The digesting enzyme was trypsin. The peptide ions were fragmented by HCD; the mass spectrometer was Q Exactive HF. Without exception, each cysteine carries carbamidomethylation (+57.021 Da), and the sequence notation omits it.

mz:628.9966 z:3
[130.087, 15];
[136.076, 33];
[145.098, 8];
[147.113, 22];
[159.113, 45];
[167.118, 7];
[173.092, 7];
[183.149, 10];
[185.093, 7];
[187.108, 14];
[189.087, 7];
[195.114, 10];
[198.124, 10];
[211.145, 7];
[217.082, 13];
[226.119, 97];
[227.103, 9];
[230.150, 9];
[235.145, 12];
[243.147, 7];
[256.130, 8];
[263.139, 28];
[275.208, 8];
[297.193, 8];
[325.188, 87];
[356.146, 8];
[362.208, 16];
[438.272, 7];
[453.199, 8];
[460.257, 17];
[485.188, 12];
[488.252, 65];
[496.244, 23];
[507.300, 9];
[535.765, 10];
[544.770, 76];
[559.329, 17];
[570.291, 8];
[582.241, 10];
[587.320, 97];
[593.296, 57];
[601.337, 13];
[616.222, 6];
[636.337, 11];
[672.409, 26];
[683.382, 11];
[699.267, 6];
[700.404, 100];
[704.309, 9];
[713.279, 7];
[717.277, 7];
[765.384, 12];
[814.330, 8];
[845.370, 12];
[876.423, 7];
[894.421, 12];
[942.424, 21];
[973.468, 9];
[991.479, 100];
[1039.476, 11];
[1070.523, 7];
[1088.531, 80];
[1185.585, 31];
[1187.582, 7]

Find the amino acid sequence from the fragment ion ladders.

The neutral mass is 1883.968 Da for the 3+ precursor at m/z 628.9966.

y ions, from the C-terminus, starting at water plus a proton (19.018):
y1 147.113: +128.095 = K
y2 275.208: +128.095 = K
y4 507.300: +232.092 = a gap, perhaps M + T
y5 636.337: +129.037 = E
y6 765.384: +129.047 = E
y7 894.421: +129.037 = E
y8 991.479: +97.058 = P
y9 1088.531: +97.052 = P
y10 1185.585: +97.054 = P
Step from the final y ion to the whole peptide (MH+): 699.39 = an unresolved gap

b ions: N-terminus first, starting mass one proton (1.007):
b2 226.119: +225.112 = a gap, perhaps P + Q
b3 325.188: +99.069 = V
b4 488.252: +163.064 = Y
b5 587.320: +99.068 = V
b6 700.404: +113.084 = L/I

The steps fix <gap 225.112>VYVLPPPEEE<gap 232.092>KK, where a mass stands for residues that they leave open. Any L could be I.

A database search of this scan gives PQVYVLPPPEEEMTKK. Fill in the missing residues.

225.112 = PQ (calculated 225.111)
232.092 = MT (calculated 232.088)
The peptide's calculated mass is 1883.970 Da.

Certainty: 99%
Explained peaks: {"147.113": "y1", "275.208": "y2", "507.300": "y4", "636.337": "y5", "765.384": "y6", "894.421": "y7", "991.479": "y8", "496.244": "y8++", "1088.531": "y9", "544.770": "y9++", "1185.585": "y10", "593.296": "y10++", "226.119": "b2", "325.188": "b3", "488.252": "b4", "587.320": "b5", "700.404": "b6", "130.087": "y1-NH3", "876.423": "y7-H2O", "973.468": "y8-H2O", "1070.523": "y9-H2O", "535.765": "y9-H2O++", "570.291": "b5-NH3", "683.382": "b6-NH3", "198.124": "a2", "297.193": "a3", "460.257": "a4", "559.329": "a5", "672.409": "a6", "167.118": "internal-PP-CO", "183.149": "internal-LP-CO", "195.114": "internal-PP", "211.145": "internal-LP", "227.103": "internal-PE", "230.150": "internal-TK", "235.145": "internal-VY-CO", "263.139": "internal-VY", "356.146": "internal-PEE", "362.208": "internal-VYV", "453.199": "internal-PPEE", "485.188": "internal-PEEE", "582.241": "internal-PPEEE", "713.279": "internal-PPEEEM", "717.277": "internal-PEEEMT", "136.076": "imm Y"}